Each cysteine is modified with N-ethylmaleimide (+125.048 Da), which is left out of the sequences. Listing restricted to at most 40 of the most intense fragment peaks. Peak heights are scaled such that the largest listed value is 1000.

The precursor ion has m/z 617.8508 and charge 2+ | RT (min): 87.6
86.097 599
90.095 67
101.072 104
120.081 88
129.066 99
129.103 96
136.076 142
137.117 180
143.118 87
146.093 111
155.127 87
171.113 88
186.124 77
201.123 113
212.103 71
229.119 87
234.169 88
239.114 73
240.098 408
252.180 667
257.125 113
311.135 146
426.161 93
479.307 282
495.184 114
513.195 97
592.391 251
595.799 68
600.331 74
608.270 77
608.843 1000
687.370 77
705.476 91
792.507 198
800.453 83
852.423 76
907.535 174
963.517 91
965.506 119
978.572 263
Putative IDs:
  QQADSLLGGLPK(+8): 0.99
Formula: C47[13C]6H91N13[15N]2O18 | Theoretical neutral mass: 1233.6809 Da | Precursor error: +5.0 ppm | Intensity explained: 79% | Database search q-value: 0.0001 | Precursor neutral mass: 1233.687 Da
Peaks accounted for:
precursor-H2O++: 608.84
y2: 252.18
L/I immonium: 86.10
b2-NH3: 240.10
y5: 479.31
y10: 978.57
y6: 592.39
y8: 792.51
y1-H2O: 137.12
y9: 907.54
b3-NH3: 311.14
b10-H2O: 965.51
b2: 257.13
int. SL: 201.12
a1: 101.07
b5-NH3: 513.20
b4-NH3: 426.16
y7: 705.48
y2-H2O: 234.17
int. LG: 171.11
y1: 155.13
int. LG-CO: 143.12
b9-H2O: 852.42
b2-H2O: 239.11

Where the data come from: The sample was sourced from Drosophila melanogaster. Cleavage enzyme: trypsin. Instrument: Q Exactive Plus (fragmentation by HCD).